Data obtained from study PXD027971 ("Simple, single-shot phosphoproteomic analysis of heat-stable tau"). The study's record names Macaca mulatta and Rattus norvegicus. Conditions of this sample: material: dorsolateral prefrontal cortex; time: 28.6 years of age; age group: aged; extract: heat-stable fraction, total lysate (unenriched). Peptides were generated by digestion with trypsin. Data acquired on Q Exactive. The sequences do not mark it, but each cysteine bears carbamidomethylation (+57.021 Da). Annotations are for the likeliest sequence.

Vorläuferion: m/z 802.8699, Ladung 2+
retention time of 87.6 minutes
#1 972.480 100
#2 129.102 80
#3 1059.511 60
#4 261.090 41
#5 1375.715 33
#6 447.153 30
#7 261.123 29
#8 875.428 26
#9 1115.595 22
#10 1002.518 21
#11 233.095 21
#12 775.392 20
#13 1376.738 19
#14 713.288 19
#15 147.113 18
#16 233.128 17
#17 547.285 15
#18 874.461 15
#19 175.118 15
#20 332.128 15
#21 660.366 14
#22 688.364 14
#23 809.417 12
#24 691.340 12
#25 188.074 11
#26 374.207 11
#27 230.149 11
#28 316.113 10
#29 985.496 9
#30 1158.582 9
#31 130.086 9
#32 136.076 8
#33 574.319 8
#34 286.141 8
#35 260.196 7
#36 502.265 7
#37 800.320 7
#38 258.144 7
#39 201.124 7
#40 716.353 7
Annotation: 147.11 = y_1; 260.20 = y_2; 691.34 = y_6; 875.43 = y_8; 972.48 = y_9; 1059.51 = y_10; 1158.58 = y_11; 261.09 = b_2; 332.13 = b_3; 447.15 = b_4; 129.10 = y_1-H2O; 130.09 = y_1-NH3; 233.10 = a_2; 286.14 = internal-ADV; 316.11 = internal-EAD
Assignment: MEADVSPPSMQGDLK, 99%
Formula: C66H109N17O25S2 | Bond coverage: 9 of 14 | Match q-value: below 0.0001 | Organism: Macaca mulatta | Order not fixed by the main ion series: M1-E2, P8-S9, M10-D13